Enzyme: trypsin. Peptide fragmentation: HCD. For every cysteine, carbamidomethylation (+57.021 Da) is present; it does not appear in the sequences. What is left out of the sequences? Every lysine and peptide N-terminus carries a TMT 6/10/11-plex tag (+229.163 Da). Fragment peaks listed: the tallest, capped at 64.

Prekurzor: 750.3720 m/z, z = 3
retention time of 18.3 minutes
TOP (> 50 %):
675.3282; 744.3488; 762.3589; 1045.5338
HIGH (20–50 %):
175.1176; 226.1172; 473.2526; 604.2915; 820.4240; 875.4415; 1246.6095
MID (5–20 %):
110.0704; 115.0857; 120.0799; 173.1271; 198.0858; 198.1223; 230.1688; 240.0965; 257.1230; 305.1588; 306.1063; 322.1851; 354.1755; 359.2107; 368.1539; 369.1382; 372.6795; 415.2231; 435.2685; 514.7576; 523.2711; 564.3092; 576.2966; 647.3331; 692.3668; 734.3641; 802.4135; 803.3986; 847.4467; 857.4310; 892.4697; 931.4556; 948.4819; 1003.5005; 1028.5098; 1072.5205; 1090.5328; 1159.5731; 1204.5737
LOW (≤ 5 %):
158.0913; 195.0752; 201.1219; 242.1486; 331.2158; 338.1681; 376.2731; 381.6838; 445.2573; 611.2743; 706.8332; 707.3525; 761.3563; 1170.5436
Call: ENMASLQSNPQQQELFR (secure)
Molecular formula: C92[13C]4H154N27[15N]O32S
Mass error: -7.4 ppm
Cleavages seen: 16 of 16
Observed mass: 2248.094 Da
Order not fixed by the main ion series: none
Interpreted peaks: 120.08 F immonium; 158.09 y1-NH3; 173.13 int SL-CO; 175.12 y1; 198.12 int PQ-CO; 201.12 int SL; 226.12 int PQ; 230.17 intact tag; 242.15 int LQ; 257.12 int QQ; 305.16 y2-NH3; 322.19 y2; 331.22 a1; 354.18 int PQQ; 359.21 b1; 435.27 y3; 445.26 a2; 473.25 b2; 514.76 y8-NH3²⁺; 523.27 y8²⁺; 564.31 y4; 576.30 a3; 604.29 b3; 611.27 int PQQQE; 647.33 a4; 675.33 b4; 692.37 y5; 734.36 a5; 744.35 b5-H2O; 762.36 b5; 802.41 y6-H2O; 803.40 y6-NH3; 820.42 y6; 847.45 a6; 857.43 b6-H2O; 875.44 b6; 931.46 y7-NH3; 948.48 y7; 1003.50 b7; 1028.51 y8-NH3; 1045.53 y8; 1072.52 b8-H2O; 1090.53 b8; 1159.57 y9; 1204.57 b9; 1246.61 y10